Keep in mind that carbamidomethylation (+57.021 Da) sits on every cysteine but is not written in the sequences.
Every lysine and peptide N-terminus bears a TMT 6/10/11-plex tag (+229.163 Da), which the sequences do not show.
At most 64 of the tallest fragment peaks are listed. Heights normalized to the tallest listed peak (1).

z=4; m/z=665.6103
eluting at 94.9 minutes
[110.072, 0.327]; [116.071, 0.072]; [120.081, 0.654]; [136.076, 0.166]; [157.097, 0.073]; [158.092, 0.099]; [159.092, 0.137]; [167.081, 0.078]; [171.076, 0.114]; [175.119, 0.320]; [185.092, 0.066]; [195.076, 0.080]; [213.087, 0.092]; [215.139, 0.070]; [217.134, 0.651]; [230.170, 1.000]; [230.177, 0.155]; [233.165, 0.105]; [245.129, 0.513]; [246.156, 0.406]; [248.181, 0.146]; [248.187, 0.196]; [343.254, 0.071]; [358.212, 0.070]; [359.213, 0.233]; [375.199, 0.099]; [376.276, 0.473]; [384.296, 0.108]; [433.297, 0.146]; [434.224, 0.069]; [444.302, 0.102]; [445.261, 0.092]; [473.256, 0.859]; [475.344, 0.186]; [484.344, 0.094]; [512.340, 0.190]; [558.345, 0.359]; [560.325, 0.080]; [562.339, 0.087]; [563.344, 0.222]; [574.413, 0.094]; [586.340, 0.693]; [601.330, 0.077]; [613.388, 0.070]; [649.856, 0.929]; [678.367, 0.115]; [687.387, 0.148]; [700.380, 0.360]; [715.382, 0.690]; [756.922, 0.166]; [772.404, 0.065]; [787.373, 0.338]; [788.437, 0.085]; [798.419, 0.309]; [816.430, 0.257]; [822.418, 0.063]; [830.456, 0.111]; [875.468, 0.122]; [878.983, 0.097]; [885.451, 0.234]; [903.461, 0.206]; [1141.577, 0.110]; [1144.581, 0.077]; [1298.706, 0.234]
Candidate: ENLETSPFITPGKPWEEAR, probability 99%
Monoisotopic mass: 2658.4059 Da; Explained intensity: 75%; Neutral mass: 2658.412 Da; Residues the ladder does not order: G12-K13, P14-E16
Peak annotations: [(120.081, "imm F"), (157.097, "int(SP-CO)"), (158.092, "y1-NH3+"), (159.092, "imm W"), (167.081, "int(SP-H2O)"), (175.119, "y1+"), (185.092, "int(SP)"), (215.139, "int(IT)"), (217.134, "int(PF-CO)"), (230.170, "tag ion"), (245.129, "int(PF)"), (246.156, "y2+"), (358.212, "int(PFI)"), (359.213, "b1+"), (375.199, "y3+"), (445.261, "a2+"), (473.256, "b2+"), (512.340, "int(PGK)"), (558.345, "a3+"), (586.340, "b3+"), (601.330, "y8++"), (613.388, "int(TPGK)"), (649.856, "y9++"), (687.387, "a4+"), (700.380, "y10++"), (715.382, "b4+"), (756.922, "y11++"), (787.373, "y6+"), (788.437, "a5+"), (798.419, "b5-H2O+"), (816.430, "b5+"), (830.456, "y12++"), (875.468, "a6+"), (878.983, "y13++"), (885.451, "b6-H2O+"), (903.461, "b6+"), (1298.706, "y9+")]

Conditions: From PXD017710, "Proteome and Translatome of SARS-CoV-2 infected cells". This sample is of Homo sapiens origin. Sample details: run type: fraction series; material: cells; fraction: 5. Proteolysis was carried out with trypsin. Instrument: Q Exactive HF (fragmentation by HCD).